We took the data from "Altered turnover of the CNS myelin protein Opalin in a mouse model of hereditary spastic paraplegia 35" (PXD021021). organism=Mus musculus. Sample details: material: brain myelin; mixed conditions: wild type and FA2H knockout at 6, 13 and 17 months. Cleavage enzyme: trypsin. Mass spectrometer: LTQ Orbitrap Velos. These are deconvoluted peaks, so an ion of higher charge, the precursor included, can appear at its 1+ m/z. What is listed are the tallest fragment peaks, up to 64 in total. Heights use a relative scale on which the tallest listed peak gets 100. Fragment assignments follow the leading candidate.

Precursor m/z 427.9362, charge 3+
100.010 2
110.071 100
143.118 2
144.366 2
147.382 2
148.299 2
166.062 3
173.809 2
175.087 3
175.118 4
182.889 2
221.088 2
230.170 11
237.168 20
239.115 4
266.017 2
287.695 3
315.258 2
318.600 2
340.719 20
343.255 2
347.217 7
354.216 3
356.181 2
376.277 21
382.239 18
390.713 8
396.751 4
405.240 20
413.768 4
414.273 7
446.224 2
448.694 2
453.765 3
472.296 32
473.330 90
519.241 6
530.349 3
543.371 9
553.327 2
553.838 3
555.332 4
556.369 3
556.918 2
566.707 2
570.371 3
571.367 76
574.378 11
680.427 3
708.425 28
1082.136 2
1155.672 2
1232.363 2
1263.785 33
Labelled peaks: 376.277 (y1), 473.330 (y2), 237.168 (y2²⁺), 574.378 (y3), 287.695 (y3²⁺), 708.425 (b4), 556.369 (y3-H2O), 230.170 (tag ion)
ID: (tmt)-AIFFTPK(tmt)
Estimated probability: 75%
Runners-up: none